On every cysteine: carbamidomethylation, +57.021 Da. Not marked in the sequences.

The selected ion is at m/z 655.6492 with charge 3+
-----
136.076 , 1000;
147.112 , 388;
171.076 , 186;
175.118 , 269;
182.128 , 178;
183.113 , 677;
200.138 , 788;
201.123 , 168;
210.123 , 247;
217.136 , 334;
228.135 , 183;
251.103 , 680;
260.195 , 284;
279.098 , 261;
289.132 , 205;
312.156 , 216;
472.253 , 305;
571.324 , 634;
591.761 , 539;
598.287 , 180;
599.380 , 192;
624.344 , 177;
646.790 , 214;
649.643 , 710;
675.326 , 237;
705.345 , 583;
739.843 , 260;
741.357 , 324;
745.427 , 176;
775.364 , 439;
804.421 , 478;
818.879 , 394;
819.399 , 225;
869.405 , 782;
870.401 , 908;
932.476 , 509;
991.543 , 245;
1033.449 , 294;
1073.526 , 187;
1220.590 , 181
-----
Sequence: QVTSAEECKQVCWALR, 99%
Formula: C82H133N25O27S2; Calculated monoisotopic mass: 1963.9244 Da; Precursor error: +0.7 ppm; Intensity explained: 51%; Bond coverage: 10 of 15; Protein: Transportin-3 (TNPO3, Q9Y5L0); Residues: 901-916; Residues the ladder does not order: Q1-V2, C8-K9, C12-L15
Interpreted peaks: y1 = 175.118 | y5 = 705.345 | y6 = 804.421 | y7 = 932.476 | y9 = 1220.590 | y10 2+ = 675.326 | y11 2+ = 739.843 | y12 2+ = 775.364 | y13 2+ = 818.879 | y14 2+ = 869.405 | b2 = 228.135 | b9 = 1033.449 | b2-H2O = 210.123 | b3-NH3 = 312.156 | b6-H2O = 598.287 | a2 = 200.138 | precursor-H2O 3+ = 649.643 | internal-VT-H2O = 183.113 | internal-VT = 201.123 | internal-CK = 289.132

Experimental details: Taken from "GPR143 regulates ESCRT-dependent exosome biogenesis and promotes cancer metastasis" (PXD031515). The sample was sourced from Homo sapiens. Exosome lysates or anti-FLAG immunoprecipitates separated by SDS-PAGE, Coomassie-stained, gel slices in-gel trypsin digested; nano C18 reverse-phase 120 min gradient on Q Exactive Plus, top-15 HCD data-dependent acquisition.